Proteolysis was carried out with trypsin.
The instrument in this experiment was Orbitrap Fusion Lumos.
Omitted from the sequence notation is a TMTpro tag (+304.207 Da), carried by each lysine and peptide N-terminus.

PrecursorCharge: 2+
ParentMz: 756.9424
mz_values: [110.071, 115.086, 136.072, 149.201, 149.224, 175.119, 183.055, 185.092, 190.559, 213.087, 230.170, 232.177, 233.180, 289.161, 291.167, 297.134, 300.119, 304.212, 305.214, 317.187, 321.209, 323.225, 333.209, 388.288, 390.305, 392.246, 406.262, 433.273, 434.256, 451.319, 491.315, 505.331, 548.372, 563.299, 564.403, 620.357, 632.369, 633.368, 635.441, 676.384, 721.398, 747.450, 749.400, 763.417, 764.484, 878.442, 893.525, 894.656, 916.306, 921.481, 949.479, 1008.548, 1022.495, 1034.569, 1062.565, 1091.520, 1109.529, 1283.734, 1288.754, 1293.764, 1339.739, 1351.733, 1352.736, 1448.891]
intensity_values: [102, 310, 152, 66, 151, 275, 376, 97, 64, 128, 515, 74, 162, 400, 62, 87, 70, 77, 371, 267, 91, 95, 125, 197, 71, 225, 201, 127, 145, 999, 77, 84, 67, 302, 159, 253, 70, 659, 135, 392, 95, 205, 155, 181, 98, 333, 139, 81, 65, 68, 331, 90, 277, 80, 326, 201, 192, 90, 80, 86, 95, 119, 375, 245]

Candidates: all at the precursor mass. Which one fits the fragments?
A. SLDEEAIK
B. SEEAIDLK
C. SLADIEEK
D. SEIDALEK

Best fit: A
The number of matched b and y ions is 13 for A, 5 for B, 5 for C and 5 for D.

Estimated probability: 0.99
Peaks accounted for: 451.319 y1; 564.403 y2; 635.441 y3; 764.484 y4; 893.525 y5; 1008.548 y6; 392.246 b1; 505.331 b2; 620.357 b3; 749.400 b4; 878.442 b5; 949.479 b6; 1062.565 b7; 747.450 y4-NH3; 921.481 a6; 1034.569 a7; 305.214 cleaved tag